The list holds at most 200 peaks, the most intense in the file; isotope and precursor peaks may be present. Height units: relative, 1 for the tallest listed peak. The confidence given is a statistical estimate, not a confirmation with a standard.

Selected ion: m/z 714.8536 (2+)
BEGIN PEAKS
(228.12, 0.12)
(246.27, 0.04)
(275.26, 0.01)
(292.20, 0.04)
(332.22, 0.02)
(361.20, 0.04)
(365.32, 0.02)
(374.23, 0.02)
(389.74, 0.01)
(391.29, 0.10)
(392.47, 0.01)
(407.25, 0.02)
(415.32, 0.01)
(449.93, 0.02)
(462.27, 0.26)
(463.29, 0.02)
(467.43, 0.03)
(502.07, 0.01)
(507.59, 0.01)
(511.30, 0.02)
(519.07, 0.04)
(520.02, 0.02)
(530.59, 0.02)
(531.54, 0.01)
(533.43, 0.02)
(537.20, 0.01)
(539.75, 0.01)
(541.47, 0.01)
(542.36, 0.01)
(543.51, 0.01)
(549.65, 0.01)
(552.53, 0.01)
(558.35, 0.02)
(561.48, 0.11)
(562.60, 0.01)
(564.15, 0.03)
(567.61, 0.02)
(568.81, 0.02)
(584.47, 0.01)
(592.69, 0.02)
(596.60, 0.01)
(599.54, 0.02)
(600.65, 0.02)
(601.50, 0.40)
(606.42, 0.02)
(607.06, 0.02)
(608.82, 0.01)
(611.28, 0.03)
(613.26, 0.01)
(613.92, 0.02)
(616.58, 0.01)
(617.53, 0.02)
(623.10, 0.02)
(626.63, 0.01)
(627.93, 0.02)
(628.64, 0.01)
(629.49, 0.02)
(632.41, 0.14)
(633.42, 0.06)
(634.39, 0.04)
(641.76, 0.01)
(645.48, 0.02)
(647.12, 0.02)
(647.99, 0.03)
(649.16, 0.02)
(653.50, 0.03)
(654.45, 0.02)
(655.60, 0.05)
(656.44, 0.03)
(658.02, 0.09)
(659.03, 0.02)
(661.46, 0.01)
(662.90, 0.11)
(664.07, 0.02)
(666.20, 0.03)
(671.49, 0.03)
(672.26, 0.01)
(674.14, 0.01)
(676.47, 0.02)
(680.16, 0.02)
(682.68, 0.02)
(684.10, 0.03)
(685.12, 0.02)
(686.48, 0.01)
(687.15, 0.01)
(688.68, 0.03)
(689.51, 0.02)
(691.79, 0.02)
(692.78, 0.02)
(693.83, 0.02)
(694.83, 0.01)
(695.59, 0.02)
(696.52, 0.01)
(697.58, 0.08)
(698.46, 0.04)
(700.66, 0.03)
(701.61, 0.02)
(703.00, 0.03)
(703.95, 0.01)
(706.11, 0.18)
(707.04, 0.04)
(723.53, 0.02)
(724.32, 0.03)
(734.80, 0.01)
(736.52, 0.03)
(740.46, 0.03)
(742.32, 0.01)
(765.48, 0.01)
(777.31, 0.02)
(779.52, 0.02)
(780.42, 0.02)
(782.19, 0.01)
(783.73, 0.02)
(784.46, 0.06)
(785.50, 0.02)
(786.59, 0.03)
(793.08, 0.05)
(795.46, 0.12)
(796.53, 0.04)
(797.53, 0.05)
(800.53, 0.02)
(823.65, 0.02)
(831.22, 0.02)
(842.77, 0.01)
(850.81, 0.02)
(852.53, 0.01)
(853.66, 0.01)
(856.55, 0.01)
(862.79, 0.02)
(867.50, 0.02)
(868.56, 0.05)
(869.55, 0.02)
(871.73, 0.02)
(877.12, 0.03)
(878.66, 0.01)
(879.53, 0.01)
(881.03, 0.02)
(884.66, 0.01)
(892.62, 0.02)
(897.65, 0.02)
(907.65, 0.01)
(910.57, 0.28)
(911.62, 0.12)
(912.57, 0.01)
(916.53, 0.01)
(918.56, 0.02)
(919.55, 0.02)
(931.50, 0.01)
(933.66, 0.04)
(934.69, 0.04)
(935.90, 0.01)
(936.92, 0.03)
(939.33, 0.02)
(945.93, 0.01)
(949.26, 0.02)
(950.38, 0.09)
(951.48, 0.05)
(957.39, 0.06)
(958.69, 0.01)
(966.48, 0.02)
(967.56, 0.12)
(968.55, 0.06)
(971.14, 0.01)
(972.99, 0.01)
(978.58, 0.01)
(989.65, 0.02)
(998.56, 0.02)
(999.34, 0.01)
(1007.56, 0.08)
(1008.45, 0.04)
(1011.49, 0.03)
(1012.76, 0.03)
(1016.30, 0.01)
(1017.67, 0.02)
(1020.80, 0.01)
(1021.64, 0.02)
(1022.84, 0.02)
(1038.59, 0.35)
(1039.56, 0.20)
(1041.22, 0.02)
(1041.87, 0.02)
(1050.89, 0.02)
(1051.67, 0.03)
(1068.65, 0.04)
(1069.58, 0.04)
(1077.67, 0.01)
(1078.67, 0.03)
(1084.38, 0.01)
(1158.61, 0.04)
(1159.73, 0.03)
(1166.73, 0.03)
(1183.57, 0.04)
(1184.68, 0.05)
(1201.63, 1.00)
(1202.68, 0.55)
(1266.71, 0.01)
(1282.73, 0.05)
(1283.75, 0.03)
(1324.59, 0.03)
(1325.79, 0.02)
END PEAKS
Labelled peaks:
246.27	y2
361.20	y3
462.27	y4
561.48	y5
632.41	y6
795.46	y7
910.57	y8
1038.59	y9
1201.63	y10
601.50	y10^2
658.02	y11^2
228.12	b2
391.29	b3
634.39	b5
797.53	b6
868.56	b7
967.56	b8
1068.65	b9
1183.57	b10
1282.73	b11
374.23	b3-NH3
780.42	b6-NH3
950.38	b8-NH3
606.42	a5
706.11	prec-H2O^2
392.47	b3 iso1
463.29	y4 iso1
562.60	y5 iso1
633.42	y6 iso1
796.53	y7 iso1
869.55	b7 iso1
911.62	y8 iso1
951.48	b8-NH3 iso1
968.55	b8 iso1
1039.56	y9 iso1
1202.68	y10 iso1
1283.75	b11 iso1
Leading candidate: NIYQDYAVTDVK, 99%
Elemental formula: C64H97N15O22
Calculated monoisotopic mass: 1427.6933 Da
Precursor error: -0.4 ppm
Matched intensity: 58%
Neutral mass: 1427.693 Da
Residues whose order the peaks leave open: none

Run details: The origin of the sample is Staphylococcus aureus subsp. aureus str. Newman. Sample details: strain: Newman; material: cells; medium: chemically defined medium without methionine; treatment: methionine addition after methionine deprivation; dose: 10 mM methionine; time: 60 min after methionine addition; method: Orbitrap Elite, label-free. Protein digestion was performed with trypsin. Fragmentation = CID. The fragment scans are low resolution (about ±0.5 m/z).